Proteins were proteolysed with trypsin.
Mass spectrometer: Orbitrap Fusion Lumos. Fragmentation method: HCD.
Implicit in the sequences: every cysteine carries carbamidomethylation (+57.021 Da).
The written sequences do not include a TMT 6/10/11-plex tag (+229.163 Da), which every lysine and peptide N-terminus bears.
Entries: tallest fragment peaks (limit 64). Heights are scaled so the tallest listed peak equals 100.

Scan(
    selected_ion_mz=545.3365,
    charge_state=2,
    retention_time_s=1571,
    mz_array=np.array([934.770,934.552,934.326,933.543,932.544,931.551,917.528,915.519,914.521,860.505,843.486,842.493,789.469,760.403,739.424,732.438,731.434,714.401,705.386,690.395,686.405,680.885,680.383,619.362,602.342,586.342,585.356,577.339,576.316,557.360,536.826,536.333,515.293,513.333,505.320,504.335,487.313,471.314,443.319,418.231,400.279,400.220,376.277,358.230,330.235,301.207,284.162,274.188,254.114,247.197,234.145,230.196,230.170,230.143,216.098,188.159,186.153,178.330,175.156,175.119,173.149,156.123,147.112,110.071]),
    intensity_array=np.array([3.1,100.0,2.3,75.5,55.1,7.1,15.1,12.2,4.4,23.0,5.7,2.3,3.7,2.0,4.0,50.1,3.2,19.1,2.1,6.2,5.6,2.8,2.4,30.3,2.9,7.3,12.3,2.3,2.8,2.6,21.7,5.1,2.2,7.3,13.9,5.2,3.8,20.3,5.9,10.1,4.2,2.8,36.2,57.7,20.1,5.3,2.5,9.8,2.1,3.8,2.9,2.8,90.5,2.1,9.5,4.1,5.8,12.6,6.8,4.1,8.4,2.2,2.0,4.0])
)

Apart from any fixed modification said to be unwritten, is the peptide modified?
Nope.

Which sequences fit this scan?
AVAGADK
Estimated confidence: 0.85

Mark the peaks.
intact tag 230.170, b1 301.207, y1 376.277, b2 400.279, a3 443.319, b3 471.314, p-H2O^2+ 536.333, p-NH3^2+ 536.826, y4-NH3 602.342, y4 619.362, a6 686.405, y5 690.395, b6 714.401, y6 789.469

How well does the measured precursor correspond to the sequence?
The theoretical m/z is 545.3371, which gives an error of -1.0 ppm.